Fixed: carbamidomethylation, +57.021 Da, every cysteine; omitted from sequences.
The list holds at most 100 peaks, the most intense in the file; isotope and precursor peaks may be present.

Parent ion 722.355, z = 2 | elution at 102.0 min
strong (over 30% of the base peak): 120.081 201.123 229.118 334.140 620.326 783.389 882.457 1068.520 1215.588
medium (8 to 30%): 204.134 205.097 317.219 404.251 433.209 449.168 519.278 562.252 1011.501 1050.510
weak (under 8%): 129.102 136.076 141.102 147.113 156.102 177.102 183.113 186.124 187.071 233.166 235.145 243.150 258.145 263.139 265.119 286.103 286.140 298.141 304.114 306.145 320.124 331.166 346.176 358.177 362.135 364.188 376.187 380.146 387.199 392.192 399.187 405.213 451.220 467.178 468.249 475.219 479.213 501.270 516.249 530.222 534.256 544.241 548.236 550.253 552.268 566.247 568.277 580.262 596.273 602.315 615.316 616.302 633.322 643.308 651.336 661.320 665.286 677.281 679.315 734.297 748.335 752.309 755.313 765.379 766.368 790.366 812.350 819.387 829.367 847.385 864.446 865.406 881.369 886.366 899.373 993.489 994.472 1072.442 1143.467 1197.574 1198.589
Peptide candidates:
1. DIFGEVYTDSIGK [0.99]
PTMs: none; Elemental formula: C65H98N14O23; Calculated mass: 1442.6929 Da; Explained intensity: 88%; Bonds covered: 11 of 12; Observed mass: 1442.695 Da; Residues whose order the peaks leave open: D1-I2
Peaks accounted for: 120.08 (immonium F) | 129.10 (y1-H2O) | 136.08 (immonium Y) | 147.11 (y1) | 177.10 (int. FG-CO) | 186.12 (y2-H2O) | 187.07 (int. GE) | 201.12 (a2) | 204.13 (y2) | 205.10 (int. FG) | 229.12 (b2) | 235.15 (int. VY-CO) | 258.15 (int. SIG) | 263.14 (int. VY) | 265.12 (int. YT) | 286.10 (int. TDS-H2O) | 286.14 (int. GEV) | 304.11 (int. TDS) | 317.22 (y3) | 334.14 (int. FGE) | 346.18 (int. VYT-H2O) | 358.18 (b3-H2O) | 362.14 (int. YTD-H2O) | 364.19 (int. VYT) | 376.19 (b3) | 380.15 (int. YTD) | 404.25 (y4) | 405.21 (a4) | 433.21 (b4) | 467.18 (int. YTDS) | 479.21 (int. VYTD) | 501.27 (y5-H2O) | 519.28 (y5) | 534.26 (a5) | 544.24 (b5-H2O) | 562.25 (b5) | 602.32 (y6-H2O) | 620.33 (y6) | 633.32 (a6) | 643.31 (b6-H2O) | 661.32 (b6) | 765.38 (y7-H2O) | 766.37 (y7-NH3) | 783.39 (y7) | 864.45 (y8-H2O) | 882.46 (y8) | 993.49 (y9-H2O) | 994.47 (y9-NH3) | 1011.50 (y9) | 1050.51 (y10-H2O) | 1068.52 (y10) | 1197.57 (y11-H2O) | 1215.59 (y11)

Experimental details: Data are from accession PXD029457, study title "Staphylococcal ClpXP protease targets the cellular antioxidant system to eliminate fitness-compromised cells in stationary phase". The biological source of the sample is Staphylococcus aureus. Cleaved with trypsin. The peptides were measured on Orbitrap Fusion Lumos.